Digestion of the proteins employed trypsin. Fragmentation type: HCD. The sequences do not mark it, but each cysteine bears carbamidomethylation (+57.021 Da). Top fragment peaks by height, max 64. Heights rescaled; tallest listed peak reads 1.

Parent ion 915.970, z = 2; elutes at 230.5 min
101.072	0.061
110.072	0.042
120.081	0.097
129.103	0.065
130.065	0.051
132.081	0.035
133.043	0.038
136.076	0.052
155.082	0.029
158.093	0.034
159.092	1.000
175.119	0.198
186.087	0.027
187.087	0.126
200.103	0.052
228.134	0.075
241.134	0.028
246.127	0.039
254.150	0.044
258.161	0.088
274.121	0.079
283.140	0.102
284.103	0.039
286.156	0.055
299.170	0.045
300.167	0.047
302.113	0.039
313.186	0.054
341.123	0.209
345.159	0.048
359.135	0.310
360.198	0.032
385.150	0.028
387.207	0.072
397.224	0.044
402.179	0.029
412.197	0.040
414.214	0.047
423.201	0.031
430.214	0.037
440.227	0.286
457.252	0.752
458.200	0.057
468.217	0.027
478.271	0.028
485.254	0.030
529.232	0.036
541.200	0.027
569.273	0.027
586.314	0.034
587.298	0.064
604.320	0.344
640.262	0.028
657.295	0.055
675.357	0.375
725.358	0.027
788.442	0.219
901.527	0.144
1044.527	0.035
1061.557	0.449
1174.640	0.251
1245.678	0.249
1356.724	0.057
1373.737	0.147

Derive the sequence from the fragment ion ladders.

Precursor neutral mass is 1829.925 Da (m/z 915.970, charge state 2+).

y series read C-terminus first; origin at water plus a proton (19.018):
y1 175.119: +156.101 = R
y3 360.198: +185.079 = possibly A + N, or G + Q (order not shown)
y4 457.252: +97.054 = P
y5 604.320: +147.068 = F
y6 675.357: +71.037 = A
y7 788.442: +113.085 = L/I
y8 901.527: +113.085 = L/I
y9 1061.557: +160.030 = C(+57.02)
y10 1174.640: +113.083 = L/I
y11 1245.678: +71.038 = A
y12 1373.737: +128.059 = Q
Step from the last y ion to MH+: 457.20 = a gap of unknown composition

Beginning at a proton (1.007), read the b ions from the N-terminus:
b? 359.135: +358.128 = a gap of unknown composition
b? 458.200: +99.065 = V
b? 657.295: +199.095 = possibly A + Q (order not shown)

The steps fix [358.128]VQALCLLAFP[185.079]R, where a mass stands for residues that they leave open. I and L are not distinguished.

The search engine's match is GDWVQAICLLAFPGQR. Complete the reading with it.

358.128 Da is GDW, whose residues add up to 358.128.
185.079 Da is GQ, whose residues add up to 185.080.
Total: 1829.925 Da calculated, 1829.925 Da from the precursor.

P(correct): 99%
Identified fragments: Imm-Q (101.072), Imm-F (120.081), Imm-C(cam) (133.043), internal PG (155.082), y1-NH3+ (158.093), Imm-W (159.092), y1+ (175.119), internal GQ (186.087), internal QA (200.103), internal VQ (228.134), internal IC-CO (246.127), internal WV-CO (258.161), internal IC (274.121), internal PGQ (283.140), internal WV (286.156), internal VQA (299.170), internal DW (302.113), internal QAI (313.186), b3-H2O+ (341.123), internal AIC (345.159), b3+ (359.135), y3+ (360.198), internal ICL (387.207), internal WVQ (414.214), y4-NH3+ (440.227), y4+ (457.252), b4+ (458.200), internal WVQA (485.254), y5-NH3+ (587.298), y5+ (604.320), b6+ (657.295), y6+ (675.357), y7+ (788.442), y8+ (901.527), y9-NH3+ (1044.527), y9+ (1061.557), y10+ (1174.640), y11+ (1245.678), y12+ (1373.737)